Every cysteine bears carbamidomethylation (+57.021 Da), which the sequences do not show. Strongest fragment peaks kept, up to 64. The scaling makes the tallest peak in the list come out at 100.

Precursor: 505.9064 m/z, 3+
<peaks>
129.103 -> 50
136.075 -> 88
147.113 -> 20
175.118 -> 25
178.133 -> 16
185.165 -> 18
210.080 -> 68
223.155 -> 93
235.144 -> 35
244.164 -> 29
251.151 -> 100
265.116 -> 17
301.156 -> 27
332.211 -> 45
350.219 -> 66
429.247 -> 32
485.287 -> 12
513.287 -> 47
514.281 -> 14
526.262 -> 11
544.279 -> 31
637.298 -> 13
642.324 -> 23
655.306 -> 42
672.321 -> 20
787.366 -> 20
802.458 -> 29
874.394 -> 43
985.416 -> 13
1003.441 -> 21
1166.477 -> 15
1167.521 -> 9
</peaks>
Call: HLVYESDQDKD[-18.0106]GK
Assignment confidence: good, 85%
Other contenders: none close
Modifications: dehydration on D11 | Explained intensity: 75% | Bonds covered: 10 of 12 | Neutral mass: 1514.697 Da | Order not shown by the fragments: H1-L2, D11-G12
What each peak is: 129.103 y1-18 | 136.075 Y immonium | 147.113 y1 | 223.155 a2 | 251.151 b2 | 301.156 y3 | 332.211 b3-18 | 350.219 b3 | 429.247 y4 | 485.287 a4 | 513.287 b4 | 526.262 y5-18 | 544.279 y5 | 642.324 b5 | 655.306 y6-17 | 672.321 y6 | 787.366 y7 | 874.394 y8 | 985.416 y9-18 | 1003.441 y9 | 1166.477 y10

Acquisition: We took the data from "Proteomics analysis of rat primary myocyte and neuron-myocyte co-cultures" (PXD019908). The biological material was derived from Rattus norvegicus. Recorded for this sample: material: neonatal cardiomyocyte and sympathetic neuron co-culture cells; treatment: co-culture with sympathetic stellate neurons. Digested with trypsin. Instrument of acquisition: Q Exactive.